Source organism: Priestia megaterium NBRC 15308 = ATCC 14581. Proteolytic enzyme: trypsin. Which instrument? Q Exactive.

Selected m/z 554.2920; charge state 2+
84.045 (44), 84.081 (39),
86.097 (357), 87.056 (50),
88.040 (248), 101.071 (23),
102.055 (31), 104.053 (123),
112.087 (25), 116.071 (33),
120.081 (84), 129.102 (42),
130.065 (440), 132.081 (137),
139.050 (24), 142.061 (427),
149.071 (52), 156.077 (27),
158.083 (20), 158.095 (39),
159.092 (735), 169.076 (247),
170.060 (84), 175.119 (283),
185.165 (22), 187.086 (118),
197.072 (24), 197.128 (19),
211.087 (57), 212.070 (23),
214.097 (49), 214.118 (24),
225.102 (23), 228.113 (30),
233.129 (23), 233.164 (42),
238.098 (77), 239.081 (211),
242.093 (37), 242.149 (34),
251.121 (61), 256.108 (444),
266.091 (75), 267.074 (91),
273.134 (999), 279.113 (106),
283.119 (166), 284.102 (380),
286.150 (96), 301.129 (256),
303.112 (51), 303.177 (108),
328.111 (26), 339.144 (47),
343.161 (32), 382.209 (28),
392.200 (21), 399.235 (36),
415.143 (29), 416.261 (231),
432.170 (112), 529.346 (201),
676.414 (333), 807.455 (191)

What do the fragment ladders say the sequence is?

The 2+ precursor at m/z 554.2920 corresponds to a neutral mass of 1106.569 Da.

Here is the y series, read from the C-terminus and starting from water plus a proton (19.018):
y1 175.119: +156.101 = R
y2 303.177: +128.058 = Q
y3 416.261: +113.084 = L/I
y4 529.346: +113.085 = L/I
y5 676.414: +147.068 = F
y6 807.455: +131.041 = M
How far from the last y ion to MH+? 300.12 = a gap (could be H + Y, or N + W, in either order)

We read the b series from the N-terminus, starting from a proton (1.007):
b2 301.129: +300.122 = a gap (could be H + Y, or N + W, in either order)
b3 432.170: +131.041 = M

So far the sequence reads (300.122 Da)MFLLQR, with masses in place of the unread parts. Leu and Ile weigh the same, so both are written L.

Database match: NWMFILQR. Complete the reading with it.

300.122: NW, 300.122 by calculation
The peptide's calculated mass is 1106.570 Da.

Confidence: near certain, 98%
Peak assignments:
- 84.045: immonium Q-NH3
- 86.097: immonium L/I
- 87.056: a1+
- 101.071: immonium Q
- 104.053: immonium M
- 112.087: immonium R-NH3
- 120.081: immonium F
- 158.095: y1-NH3+
- 159.092: immonium W
- 175.119: y1+
- 242.149: LQ internal
- 251.121: MF-CO internal
- 273.134: a2+
- 279.113: MF internal
- 283.119: b2-H2O+
- 284.102: b2-NH3+
- 286.150: y2-NH3+
- 301.129: b2+
- 303.177: y2+
- 392.200: MFI internal
- 399.235: y3-NH3+
- 415.143: b3-NH3+
- 416.261: y3+
- 432.170: b3+
- 529.346: y4+
- 676.414: y5+
- 807.455: y6+